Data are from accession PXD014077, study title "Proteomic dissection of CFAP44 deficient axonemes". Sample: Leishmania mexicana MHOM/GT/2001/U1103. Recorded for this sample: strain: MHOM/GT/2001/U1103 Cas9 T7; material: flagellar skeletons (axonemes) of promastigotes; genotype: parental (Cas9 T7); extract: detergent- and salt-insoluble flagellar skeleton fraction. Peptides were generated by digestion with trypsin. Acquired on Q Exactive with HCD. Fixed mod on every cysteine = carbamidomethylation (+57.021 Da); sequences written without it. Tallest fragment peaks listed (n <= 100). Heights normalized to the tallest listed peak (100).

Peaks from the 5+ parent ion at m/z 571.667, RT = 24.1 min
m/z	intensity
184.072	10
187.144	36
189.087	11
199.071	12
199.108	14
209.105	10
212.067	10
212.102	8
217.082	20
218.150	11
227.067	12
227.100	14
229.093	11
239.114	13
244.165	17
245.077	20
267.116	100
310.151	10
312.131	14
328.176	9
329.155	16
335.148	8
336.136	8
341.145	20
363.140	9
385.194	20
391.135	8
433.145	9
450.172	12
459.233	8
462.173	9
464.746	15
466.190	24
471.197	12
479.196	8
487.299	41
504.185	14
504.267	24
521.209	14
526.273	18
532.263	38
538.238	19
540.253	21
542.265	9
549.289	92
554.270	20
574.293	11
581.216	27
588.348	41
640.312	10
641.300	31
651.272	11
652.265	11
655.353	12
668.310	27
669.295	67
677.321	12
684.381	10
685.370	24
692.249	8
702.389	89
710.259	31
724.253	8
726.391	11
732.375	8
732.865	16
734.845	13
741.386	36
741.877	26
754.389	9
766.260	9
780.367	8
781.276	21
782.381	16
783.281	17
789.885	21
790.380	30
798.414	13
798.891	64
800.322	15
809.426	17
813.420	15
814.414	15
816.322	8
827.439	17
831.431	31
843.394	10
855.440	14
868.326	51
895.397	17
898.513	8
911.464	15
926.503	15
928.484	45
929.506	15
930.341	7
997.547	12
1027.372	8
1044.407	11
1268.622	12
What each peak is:
y2 244.17
y4 487.30
y5 588.35
y6 702.39
y7 831.43
y8 928.48
y8^2 464.75
y11 1268.62
y14^2 798.89
y15^2 855.44
b2 229.09
b5 538.24
b9 1044.41
y6-18 684.38
y6-17 685.37
y7-18 813.42
y7-17 814.41
y8-17 911.46
y13-18^2 732.38
y13-17^2 732.87
y14-18^2 789.89
y14-17^2 790.38
b2-17 212.07
b3-18 312.13
b4-17 450.17
b5-17 521.21
b9-17 1027.37
int. THA 310.15
int. N(+0.98)GR 329.16
int. PNE 341.15
int. NTSR 459.23
int. HAFD 471.20
Suggested sequence: NNTHAFDEDTLN(+0.98)GRPNEPENTSRPK - 0.98
Modifications: deamidation on N12; Explained intensity: 35%; Protein match: Uncharacterized protein (LMXM_32_2440, E9B483); Protein positions: 37-61; Species: Leishmania mexicana; Observed mass: 2853.299 Da